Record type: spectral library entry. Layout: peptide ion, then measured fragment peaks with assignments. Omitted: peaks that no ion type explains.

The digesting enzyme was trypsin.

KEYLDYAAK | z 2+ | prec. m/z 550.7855
102.06; 424 imm(E)
136.08; 832 imm(Y)
147.11; 999 y1
201.12; 244 y2-NH3
218.15; 294 y2
240.13; 321 b2-H2O
289.19; 229 y3
392.18; 193 int YLD
452.25; 376 y4
567.28; 202 y5
649.32; 220 b5
680.36; 356 y6
784.39; 123 a6
812.38; 209 b6
843.43; 913 y7
883.42; 230 b7
954.46; 186 b8
972.47; 844 y8
Certainty: 0.99

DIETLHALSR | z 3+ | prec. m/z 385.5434
110.07; 438 imm(H)
175.12; 235 y1
201.12; 999 a2
209.10; 49 int HA
215.14; 32 int TL
231.10; 56 int ET
251.15; 49 int LH
322.19; 29 int LHA
375.24; 167 y3
446.27; 546 y4
583.33; 933 y5
696.42; 227 y6
797.46; 113 y7
908.50; 332 y8-H2O
926.50; 126 y8
Certainty: 0.99

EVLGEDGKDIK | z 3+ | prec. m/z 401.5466
102.05; 132 a1
129.10; 416 y1-H2O
130.08; 130 y1-NH3
143.12; 44 int LG-CO
147.11; 378 y1
159.08; 205 int GE-CO
171.11; 109 int LG
187.07; 166 int GE
201.12; 449 a2
211.11; 92 b2-H2O
229.12; 57 b2
242.19; 45 y2-H2O
245.08; 26 int ED
260.20; 718 y2
280.67; 80 y5++
375.22; 78 y3
393.70; 112 y7-H2O++
416.18; 139 int DGKD
560.34; 179 y5
675.37; 530 y6
804.41; 66 y7
843.41; 30 y8-H2O
861.43; 999 y8
974.51; 53 y9
Certainty: 0.99

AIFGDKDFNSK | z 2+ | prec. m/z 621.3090
120.08; 597 imm(F)
147.11; 540 y1
157.13; 759 a2
185.13; 306 b2
234.14; 88 y2
478.23; 72 y4-NH3
495.26; 112 y4
585.79; 78 y10++
610.28; 146 y5
632.33; 114 b6
738.38; 154 y6
853.41; 90 y7
892.41; 114 y8-H2O
910.43; 90 y8
1040.47; 131 y9-NH3
1057.50; 999 y9
1067.52; 223 a10
1095.51; 222 b10
Certainty: 0.99

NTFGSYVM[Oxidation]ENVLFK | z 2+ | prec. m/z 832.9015
120.08; 758 imm(F)
129.10; 999 y1-H2O
136.08; 192 imm(Y)
188.10; 241 a2
216.10; 352 b2
294.18; 138 y2
345.16; 114 b3-H2O
363.17; 63 b3
407.27; 99 y3
490.20; 98 b5-NH3
751.34; 280 b7-H2O
769.35; 349 b7
896.45; 302 y7
995.53; 263 y8
1158.59; 140 y9
1238.65; 229 y11-CH4SO
1302.64; 316 y11
Certainty: 0.99

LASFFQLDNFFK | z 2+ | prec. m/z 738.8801
101.07; 115 imm(Q)
120.08; 932 imm(F)
129.10; 156 y1-H2O
147.11; 209 y1
157.13; 621 a2
185.13; 664 b2
207.11; 477 int SF-CO
235.11; 193 int SF
254.15; 277 b3-H2O
272.16; 279 b3
276.13; 239 int FQ
294.18; 257 y2
343.16; 62 int LDN
357.18; 70 int QLD
364.16; 61 int SFF-H2O
377.15; 81 int DNF
382.18; 88 int SFF
401.22; 99 b4-H2O
423.20; 47 int FFQ
441.25; 130 y3
490.23; 52 int LDNF
510.24; 62 int SFFQ
521.26; 63 y8-NH3++
555.29; 336 y4
670.32; 437 y5
783.40; 773 y6
894.44; 499 y7-NH3
911.46; 570 y7
1058.53; 999 y8
1205.59; 241 y9
1292.63; 442 y10
1363.67; 130 y11
Certainty: 0.99